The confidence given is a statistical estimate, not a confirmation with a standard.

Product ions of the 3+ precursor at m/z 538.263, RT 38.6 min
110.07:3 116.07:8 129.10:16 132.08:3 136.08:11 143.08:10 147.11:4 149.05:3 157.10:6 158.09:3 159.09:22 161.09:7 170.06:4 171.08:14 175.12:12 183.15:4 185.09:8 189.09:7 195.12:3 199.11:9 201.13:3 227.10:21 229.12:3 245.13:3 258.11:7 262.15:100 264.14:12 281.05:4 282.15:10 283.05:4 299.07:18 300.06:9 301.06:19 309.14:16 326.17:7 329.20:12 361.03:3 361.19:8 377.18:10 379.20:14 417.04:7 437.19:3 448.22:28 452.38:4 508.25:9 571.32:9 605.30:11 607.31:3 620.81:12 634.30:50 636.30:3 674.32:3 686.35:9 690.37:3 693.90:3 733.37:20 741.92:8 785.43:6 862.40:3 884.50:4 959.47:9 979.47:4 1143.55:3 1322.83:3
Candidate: STSPPPSPEVWADSR (99%)
Molecular formula: C70H105N19O25; Share of listed intensity explained: 68%; Species: Homo sapiens; Neutral mass: 1611.767 Da
Assignments:
110.07 3 ?
116.07 8 ?
129.10 16 ?
132.08 3 ?
136.08 11 ?
143.08 10 ?
147.11 4 ?
149.05 3 ?
157.10 6 SP-28 internal
158.09 3 y1-17
159.09 22 Imm-W
161.09 7 a2
170.06 4 ?
171.08 14 b2-18
175.12 12 y1
183.15 4 ?
185.09 8 SP internal
189.09 7 b2
195.12 3 PP internal
199.11 9 PE-28 internal
201.13 3 EV-28 internal
227.10 21 PE internal
229.12 3 EV internal
245.13 3 y2-17
258.11 7 b3-18
262.15 100 y2
264.14 12 SPP-18 internal
281.05 4 ?
282.15 10 SPP internal
283.05 4 ?
299.07 18 ?
300.06 9 ?
301.06 19 ?
309.14 16 y5-17(2+)
326.17 7 PEV internal
329.20 12 ?
361.03 3 ?
361.19 8 ?
377.18 10 y3
379.20 14 SPPP internal
417.04 7 ?
437.19 3 ?
448.22 28 y4
452.38 4 ?
508.25 9 PPSPE internal
571.32 9 ?
605.30 11 PPPSPE internal
607.31 3 PPSPEV internal
620.81 12 y11(2+)
634.30 50 y5
636.30 3 b7-18
674.32 3 ?
686.35 9 ?
690.37 3 ?
693.90 3 ?
733.37 20 y6
741.92 8 ?
785.43 6 ?
862.40 3 y7
884.50 4 ?
959.47 9 y8
979.47 4 ?
1143.55 3 y10
1322.83 3 ?

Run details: Taxonomy: Homo sapiens. Enzyme used for proteolysis: trypsin. Ion dissociation was performed by HCD.